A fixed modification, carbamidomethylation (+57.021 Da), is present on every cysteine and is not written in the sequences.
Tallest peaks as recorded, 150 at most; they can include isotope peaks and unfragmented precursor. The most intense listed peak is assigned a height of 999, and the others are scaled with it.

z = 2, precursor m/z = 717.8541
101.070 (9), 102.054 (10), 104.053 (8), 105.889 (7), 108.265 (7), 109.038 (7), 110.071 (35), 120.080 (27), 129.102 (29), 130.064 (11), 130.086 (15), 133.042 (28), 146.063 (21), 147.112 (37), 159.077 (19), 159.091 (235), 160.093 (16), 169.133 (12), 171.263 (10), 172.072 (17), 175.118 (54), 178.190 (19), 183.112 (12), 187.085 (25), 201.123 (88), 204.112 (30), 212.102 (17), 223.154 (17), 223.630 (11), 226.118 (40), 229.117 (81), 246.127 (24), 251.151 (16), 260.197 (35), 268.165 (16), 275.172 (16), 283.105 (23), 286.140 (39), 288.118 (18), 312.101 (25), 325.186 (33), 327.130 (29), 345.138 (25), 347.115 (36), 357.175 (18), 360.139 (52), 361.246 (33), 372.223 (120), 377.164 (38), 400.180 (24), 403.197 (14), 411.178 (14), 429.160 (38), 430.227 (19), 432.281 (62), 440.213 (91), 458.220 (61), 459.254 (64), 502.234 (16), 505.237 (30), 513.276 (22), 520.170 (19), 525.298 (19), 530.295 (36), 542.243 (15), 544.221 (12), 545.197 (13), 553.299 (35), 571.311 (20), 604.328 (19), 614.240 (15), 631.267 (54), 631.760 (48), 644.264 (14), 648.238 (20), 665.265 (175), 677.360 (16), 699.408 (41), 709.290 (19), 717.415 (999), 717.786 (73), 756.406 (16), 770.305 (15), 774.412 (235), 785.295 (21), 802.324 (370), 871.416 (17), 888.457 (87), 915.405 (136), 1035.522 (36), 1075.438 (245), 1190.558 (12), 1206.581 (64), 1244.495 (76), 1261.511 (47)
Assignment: VEGNFNPFASPQK [0.99]
Molecular formula: C65H95N17O20
Precursor error: -0.2 ppm
Intensity explained: 22%
Bond coverage: 11 of 12
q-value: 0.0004
Neutral mass: 1433.694 Da
Assignments: Q immonium 101.070, E immonium 102.054, F immonium 120.080, y1-H2O 129.102, y1-NH3 130.086, y1 147.112, a2 201.123, b2 229.117, y2 275.172, b3 286.140, y3 372.223, b4 400.180, int(PFAS) 403.197, y4 459.254, y5 530.295, b6-NH3 644.264, y6 677.360, y7-H2O 756.406, y7 774.412, y8-NH3 871.416, y8 888.457, y9 1035.522, y11 1206.581

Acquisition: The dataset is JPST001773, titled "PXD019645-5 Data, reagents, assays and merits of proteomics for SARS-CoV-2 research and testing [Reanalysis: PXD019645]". The peptides come from proteins digested with trypsin. Instrument | Orbitrap Fusion Lumos.